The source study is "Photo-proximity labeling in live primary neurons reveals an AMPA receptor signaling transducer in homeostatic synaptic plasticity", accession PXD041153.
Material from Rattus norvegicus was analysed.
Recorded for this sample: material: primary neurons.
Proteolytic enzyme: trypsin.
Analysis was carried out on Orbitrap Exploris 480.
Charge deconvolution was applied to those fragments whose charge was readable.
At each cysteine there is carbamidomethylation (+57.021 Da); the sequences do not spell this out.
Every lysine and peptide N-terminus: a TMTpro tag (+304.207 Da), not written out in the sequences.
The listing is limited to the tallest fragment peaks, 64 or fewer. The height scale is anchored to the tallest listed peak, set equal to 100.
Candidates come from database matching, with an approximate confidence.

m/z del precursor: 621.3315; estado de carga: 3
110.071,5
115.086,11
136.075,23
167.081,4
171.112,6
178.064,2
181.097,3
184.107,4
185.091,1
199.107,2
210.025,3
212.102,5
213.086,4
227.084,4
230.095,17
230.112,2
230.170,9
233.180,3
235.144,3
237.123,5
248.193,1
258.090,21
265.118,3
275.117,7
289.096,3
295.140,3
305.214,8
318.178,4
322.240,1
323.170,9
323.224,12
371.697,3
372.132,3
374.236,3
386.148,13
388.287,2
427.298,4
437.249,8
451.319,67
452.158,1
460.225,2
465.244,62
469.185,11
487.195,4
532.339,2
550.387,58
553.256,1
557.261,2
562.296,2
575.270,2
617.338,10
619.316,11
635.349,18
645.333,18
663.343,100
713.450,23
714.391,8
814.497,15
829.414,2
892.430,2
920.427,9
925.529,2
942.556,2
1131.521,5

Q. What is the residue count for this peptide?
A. It contains 10 residues.

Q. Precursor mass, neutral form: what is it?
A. First m/z − 1.00728, then × 3: 1860.973 Da.

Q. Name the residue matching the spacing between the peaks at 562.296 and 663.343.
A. The gap is 101.047, which matches threonine (T), residue mass 101.048.

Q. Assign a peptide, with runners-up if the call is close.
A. CPTPCQTYVK (0.99)

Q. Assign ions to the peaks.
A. 663.343 b3 | 451.319 y1 | 465.244 b1 | 550.387 y2 | 713.450 y3 | 136.075 imm Y | 258.090 internal PC | 635.349 a3 | 645.333 b3-H2O | 230.095 internal PC-CO | 814.497 y4 | 386.148 internal PCQ | 920.427 b5 | 305.214 whole tag | 437.249 a1 | 171.112 internal PT-CO | 212.102 internal QT-H2O | 1131.521 b7-H2O | 237.123 internal TY-CO | 487.195 internal TPCQ | 289.096 internal CQ | 181.097 internal PT-H2O | 265.118 internal TY | 562.296 b2 | 892.430 a5 | 925.529 y5-NH3 | 942.556 y5 | 199.107 internal PT | 230.112 internal QT

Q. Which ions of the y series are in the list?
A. y1, y2, y3, y4 and y5.